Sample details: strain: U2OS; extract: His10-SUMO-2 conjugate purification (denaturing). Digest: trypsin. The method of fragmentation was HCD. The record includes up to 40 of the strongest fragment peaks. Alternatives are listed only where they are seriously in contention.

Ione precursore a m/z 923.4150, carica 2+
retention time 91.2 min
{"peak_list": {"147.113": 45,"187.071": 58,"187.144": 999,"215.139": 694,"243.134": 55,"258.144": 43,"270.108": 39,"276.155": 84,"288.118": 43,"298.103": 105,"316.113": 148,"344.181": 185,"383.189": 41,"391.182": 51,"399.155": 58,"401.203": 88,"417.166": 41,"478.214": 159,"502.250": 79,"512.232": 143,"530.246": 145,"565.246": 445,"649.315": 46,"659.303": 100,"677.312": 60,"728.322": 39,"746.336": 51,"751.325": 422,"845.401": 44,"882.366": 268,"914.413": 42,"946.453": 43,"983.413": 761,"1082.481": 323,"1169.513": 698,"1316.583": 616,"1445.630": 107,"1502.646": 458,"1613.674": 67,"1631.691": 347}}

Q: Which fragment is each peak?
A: {"147.113": "y1", "276.155": "y2", "391.182": "y3", "478.214": "y4", "565.246": "y5", "751.325": "y6", "882.366": "y7", "983.413": "y8", "1082.481": "y9", "1169.513": "y10", "1316.583": "y11", "1445.630": "y12", "1502.646": "y13", "1631.691": "y14", "215.139": "b2", "344.181": "b3", "401.203": "b4", "530.246": "b5", "677.312": "b6", "258.144": "y2-H2O", "1613.674": "y14-H2O", "383.189": "b4-H2O", "512.232": "b5-H2O", "659.303": "b6-H2O", "746.336": "b7-H2O", "845.401": "b8-H2O", "946.453": "b9-H2O", "187.144": "a2", "502.250": "a5", "649.315": "a6", "914.413": "precursor-H2O++", "187.071": "EG internal", "243.134": "LE internal", "298.103": "EGE-H2O internal", "316.113": "EGE internal"}

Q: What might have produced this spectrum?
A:
- TLEGEFSVTMWSSDEK (very high)

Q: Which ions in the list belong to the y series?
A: y1, y2, y3, y4, y5, y6, y7, y8, y9, y10, y11, y12, y13 and y14.